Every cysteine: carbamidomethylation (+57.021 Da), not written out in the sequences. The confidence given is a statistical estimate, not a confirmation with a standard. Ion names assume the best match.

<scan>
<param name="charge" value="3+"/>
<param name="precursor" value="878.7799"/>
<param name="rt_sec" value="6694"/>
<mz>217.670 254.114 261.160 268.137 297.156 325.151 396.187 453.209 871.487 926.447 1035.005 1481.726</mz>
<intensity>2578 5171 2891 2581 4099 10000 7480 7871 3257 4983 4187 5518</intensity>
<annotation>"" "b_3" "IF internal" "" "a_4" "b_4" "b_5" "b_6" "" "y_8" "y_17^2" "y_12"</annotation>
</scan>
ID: [-17.0265]-QAAAAGIFLNNVK[+42.0106]FTHAFSSDLMR
Estimated confidence: 0.90
Intensity explained: 86%; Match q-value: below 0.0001; Source protein: Fructose-2,6-bisphosphatase TIGAR (TIGAR, Q9NQ88); Residues: 38-61; Organism: Homo sapiens

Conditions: The sample was obtained from Homo sapiens. The protease here was trypsin. The experiment used Q Exactive HF as its mass spectrometer.